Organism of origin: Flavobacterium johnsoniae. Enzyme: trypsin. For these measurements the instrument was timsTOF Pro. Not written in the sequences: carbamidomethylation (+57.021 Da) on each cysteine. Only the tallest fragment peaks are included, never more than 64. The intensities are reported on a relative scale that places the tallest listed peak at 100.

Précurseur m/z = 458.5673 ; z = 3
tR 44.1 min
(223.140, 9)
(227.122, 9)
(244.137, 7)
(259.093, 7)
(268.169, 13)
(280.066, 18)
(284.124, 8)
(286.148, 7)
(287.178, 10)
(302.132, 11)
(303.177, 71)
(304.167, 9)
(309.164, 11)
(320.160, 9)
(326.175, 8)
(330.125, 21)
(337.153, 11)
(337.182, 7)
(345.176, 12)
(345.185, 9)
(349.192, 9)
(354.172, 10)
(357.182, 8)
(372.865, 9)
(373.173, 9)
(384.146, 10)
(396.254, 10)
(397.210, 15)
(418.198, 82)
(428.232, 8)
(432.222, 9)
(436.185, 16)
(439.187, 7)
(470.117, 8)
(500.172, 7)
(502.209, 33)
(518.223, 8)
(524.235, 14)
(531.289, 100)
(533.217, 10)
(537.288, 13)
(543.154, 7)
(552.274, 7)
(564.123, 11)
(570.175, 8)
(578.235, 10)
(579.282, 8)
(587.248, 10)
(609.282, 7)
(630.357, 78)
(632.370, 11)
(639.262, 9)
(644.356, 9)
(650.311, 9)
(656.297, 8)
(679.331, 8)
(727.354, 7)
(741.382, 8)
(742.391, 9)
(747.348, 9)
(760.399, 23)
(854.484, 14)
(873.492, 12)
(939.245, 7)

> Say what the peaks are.
259.093 is int EE, 284.124 is int TAE-H2O, 286.148 is y2-NH3, 302.132 is int TAE, 303.177 is y2, 345.176 is a4, 373.173 is b4, 418.198 is y3, 428.232 is y7-NH3(2+), 502.209 is b5, 531.289 is y4, 630.357 is y5, 741.382 is y6-H2O, 854.484 is y7-H2O

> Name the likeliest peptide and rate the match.
ATAEEIEVIDQR (prob. 99%)

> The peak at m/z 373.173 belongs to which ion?
What appears at m/z 373.173 is b4, namely the first 4 residues (ATAE), charge 1+.

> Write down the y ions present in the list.
y2, y3, y4 and y5.

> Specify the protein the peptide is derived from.
Pyruvate dehydrogenase E1 component subunit alpha (pdhA, A0A1M5GET3), residues 281 to 292.

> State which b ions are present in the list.
b4 and b5.